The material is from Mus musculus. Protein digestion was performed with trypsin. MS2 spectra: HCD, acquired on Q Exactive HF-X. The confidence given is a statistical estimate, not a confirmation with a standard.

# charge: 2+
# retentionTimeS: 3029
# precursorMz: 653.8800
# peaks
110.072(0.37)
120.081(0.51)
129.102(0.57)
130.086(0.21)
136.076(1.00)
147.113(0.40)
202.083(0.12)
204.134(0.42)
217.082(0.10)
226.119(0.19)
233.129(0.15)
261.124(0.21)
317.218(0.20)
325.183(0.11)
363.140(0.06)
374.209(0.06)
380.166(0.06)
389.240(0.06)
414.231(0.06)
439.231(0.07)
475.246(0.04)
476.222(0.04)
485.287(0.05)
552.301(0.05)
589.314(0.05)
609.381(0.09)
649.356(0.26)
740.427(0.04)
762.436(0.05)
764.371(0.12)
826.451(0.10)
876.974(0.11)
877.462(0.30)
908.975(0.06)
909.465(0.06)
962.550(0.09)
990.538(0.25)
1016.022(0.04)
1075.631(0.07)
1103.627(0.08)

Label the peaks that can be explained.
- y1 +K, 147.113
- y2 +G, 204.134
- y3 +I, 317.218
- b6, 764.371
- b7 +I, 877.462
- b7²⁺, 439.231
- b8 +I, 990.538
- b9 +I, 1103.627
- y1-H2O, 129.102
- y1-NH3, 130.086
- a8, 962.550
- a9, 1075.631
- immonium F, 120.081
- immonium Y, 136.076

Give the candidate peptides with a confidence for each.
{"FYRAPEIIIGK": "99%"}

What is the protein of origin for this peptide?
Serine/threonine-protein kinase PRP4 homolog (Prp4k, Q61136), residues 854 to 864 (other genes whose proteins hold it: 2).

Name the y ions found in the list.
y1, y2 and y3.

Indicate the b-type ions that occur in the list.
b6, b7, b8 and b9.